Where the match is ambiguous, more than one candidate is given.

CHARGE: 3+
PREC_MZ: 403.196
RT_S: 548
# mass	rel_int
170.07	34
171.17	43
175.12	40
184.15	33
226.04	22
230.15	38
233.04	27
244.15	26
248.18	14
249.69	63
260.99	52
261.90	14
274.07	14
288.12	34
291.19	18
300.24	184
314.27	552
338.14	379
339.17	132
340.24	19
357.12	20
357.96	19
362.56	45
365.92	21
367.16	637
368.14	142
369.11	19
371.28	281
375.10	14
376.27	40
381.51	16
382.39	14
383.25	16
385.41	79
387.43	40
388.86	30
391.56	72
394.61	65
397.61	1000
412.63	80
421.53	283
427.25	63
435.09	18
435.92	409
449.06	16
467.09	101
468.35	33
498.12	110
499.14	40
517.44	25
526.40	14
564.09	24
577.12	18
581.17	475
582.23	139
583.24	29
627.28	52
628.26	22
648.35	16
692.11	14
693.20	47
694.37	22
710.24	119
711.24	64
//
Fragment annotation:
m/z 175.12: y1
m/z 338.14: y2
m/z 467.09: y3
m/z 581.17: y4
m/z 710.24: y5
m/z 421.53: y6^2+
m/z 367.16: b1
m/z 498.12: b2
m/z 627.28: b3
m/z 314.27: b3^2+
m/z 371.28: b4^2+
m/z 435.92: b5^2+
m/z 368.14: b1 13C
m/z 499.14: b2 13C
m/z 582.23: y4 13C
m/z 628.26: b3 13C
m/z 711.24: y5 13C
Potential peptides:
* (tmt)-HMENEYR (near certain)
Formula: C48[13C]4H79N14[15N]O16S
Intensity explained: 59%
Bond coverage: 6 of 6
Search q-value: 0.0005
Measured neutral mass: 1206.566 Da

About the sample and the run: Species listed for the study: Homo sapiens and Mus musculus. Sample details: material: hippocampus; tmt channels: Ubqln2 knockout and wild type littermates mixed; method: TMT10-plex SPS-MS3, Orbitrap Fusion; fraction: 6. Protein cleavage by trypsin. Fragmentation | CID. Fragment tolerance: 0.5 m/z.